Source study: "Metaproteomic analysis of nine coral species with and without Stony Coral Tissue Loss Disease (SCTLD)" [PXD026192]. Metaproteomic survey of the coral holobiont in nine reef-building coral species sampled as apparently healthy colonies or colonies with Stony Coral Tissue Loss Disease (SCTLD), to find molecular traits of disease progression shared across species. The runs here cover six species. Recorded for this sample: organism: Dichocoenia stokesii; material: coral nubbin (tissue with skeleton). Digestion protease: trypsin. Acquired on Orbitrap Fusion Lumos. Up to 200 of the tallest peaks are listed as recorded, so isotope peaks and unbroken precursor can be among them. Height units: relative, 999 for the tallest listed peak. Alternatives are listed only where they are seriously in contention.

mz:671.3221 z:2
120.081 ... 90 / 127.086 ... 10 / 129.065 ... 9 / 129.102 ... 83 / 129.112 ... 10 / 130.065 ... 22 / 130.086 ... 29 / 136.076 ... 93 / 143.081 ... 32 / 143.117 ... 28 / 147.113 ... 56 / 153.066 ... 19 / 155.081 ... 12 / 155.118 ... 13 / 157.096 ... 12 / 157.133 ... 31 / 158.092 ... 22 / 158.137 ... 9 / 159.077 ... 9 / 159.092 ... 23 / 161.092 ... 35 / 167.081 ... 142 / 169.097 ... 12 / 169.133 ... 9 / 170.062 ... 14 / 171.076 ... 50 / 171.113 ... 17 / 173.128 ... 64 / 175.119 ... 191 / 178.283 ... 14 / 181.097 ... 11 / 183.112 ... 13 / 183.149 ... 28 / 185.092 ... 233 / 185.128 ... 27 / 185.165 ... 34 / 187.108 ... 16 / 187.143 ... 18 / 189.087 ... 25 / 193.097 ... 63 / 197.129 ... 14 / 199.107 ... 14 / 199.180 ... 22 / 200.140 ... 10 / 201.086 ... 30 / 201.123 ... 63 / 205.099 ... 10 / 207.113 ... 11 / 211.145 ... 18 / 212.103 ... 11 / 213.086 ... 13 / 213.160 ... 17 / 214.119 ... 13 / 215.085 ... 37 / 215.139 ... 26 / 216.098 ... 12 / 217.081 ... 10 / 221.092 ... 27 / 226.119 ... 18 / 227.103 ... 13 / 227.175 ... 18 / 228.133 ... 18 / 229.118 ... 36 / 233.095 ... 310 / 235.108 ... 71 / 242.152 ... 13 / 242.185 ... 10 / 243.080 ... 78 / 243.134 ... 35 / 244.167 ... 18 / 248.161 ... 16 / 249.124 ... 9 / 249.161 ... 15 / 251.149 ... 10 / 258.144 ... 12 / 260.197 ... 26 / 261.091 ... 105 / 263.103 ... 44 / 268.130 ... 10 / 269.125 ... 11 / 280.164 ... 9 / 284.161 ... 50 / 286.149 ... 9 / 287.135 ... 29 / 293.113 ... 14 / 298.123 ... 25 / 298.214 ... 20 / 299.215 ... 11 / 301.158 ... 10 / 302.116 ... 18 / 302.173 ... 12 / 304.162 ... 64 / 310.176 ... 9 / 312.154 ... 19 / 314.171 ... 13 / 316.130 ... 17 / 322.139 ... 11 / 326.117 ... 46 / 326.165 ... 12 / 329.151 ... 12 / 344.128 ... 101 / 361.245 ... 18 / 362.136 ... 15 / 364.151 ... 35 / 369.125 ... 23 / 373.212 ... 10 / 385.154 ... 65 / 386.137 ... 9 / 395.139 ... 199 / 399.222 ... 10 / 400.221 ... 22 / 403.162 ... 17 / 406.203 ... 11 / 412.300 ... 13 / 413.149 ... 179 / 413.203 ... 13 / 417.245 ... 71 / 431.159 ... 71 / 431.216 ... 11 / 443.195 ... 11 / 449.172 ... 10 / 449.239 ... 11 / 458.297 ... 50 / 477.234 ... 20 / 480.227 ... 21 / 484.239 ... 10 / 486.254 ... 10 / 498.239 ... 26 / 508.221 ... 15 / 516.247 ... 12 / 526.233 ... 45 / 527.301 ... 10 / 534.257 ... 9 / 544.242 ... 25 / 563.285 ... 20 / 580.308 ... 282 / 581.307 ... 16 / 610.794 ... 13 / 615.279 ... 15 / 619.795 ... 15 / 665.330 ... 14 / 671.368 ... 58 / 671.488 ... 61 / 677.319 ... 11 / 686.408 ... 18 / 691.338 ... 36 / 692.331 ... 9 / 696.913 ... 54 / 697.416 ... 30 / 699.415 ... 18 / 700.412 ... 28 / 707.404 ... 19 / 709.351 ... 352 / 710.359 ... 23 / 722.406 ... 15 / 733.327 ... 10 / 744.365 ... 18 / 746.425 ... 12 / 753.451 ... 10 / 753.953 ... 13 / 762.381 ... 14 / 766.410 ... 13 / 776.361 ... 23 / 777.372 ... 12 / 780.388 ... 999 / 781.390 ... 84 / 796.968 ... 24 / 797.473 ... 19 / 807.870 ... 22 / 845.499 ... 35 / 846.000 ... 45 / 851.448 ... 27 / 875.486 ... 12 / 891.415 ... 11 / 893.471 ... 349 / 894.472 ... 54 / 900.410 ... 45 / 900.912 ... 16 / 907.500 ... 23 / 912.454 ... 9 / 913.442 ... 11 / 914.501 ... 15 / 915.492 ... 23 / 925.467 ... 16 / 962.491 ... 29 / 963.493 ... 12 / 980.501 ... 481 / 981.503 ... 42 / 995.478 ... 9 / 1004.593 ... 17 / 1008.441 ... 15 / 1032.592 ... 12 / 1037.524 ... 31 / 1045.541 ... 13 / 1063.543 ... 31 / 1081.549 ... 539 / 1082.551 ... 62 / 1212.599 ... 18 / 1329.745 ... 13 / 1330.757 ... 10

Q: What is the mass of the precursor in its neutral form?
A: A neutral mass of 1340.630 Da follows from (m/z − 1.00728) × 2.

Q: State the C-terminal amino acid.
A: Arginine [R].

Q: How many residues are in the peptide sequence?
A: Peptide length = 11 residues.

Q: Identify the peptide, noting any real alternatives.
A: EMTSLAEYIER
ID confidence: 0.99

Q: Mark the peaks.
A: 780.39 = y6, 1081.55 = y9, 980.50 = y8, 709.35 = y5, 893.47 = y7, 233.10 = a2, 580.31 = y4, 175.12 = y1, 261.09 = b2, 344.13 = b3-18, 136.08 = imm Y, 781.39 = y6 M+1, 243.08 = b2-18, 417.25 = y3, 431.16 = b4-18, 304.16 = y2, 173.13 = int. SL-28, 201.12 = int. SL, 1082.55 = y9 M+1, 894.47 = y7 M+1, 284.16 = int. TSL-18, 171.08 = int. TS-18, 981.50 = y8 M+1, 691.34 = y5-18, 161.09 = int. TS-28, 364.15 = int. AEY, 243.13 = int. IE, 1063.54 = y9-18, 157.13 = int. LA-28, 201.09 = int. AE, 962.49 = y8-18, 287.14 = y2-17, 185.13 = int. LA, 215.14 = int. IE-28, 189.09 = int. TS, 544.24 = b5-18, 710.36 = y5 M+1, 400.22 = y3-17, 158.09 = y1-17, 477.23 = int. LAEY, 563.29 = y4-17, 1212.60 = y10, 581.31 = y4 M+1, 615.28 = b6-18, 362.14 = b3, 293.11 = int. EY, 762.38 = y6-18, 183.11 = int. SL-18, 314.17 = int. LAE, 963.49 = y8-18 M+1, 302.17 = int. TSL, 449.17 = b4, 129.11 = imm R, 692.33 = y5-17, 286.15 = y2-18, 158.14 = int. LA-28 M+1

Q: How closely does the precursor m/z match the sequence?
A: The computed m/z is 671.3214; the error is therefore +1.1 ppm.

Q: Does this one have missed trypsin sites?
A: No.

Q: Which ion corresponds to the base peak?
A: m/z 780.388: y6, the last 6 residues (AEYIER), charge 1+.

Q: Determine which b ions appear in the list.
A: b2, b3 and b4.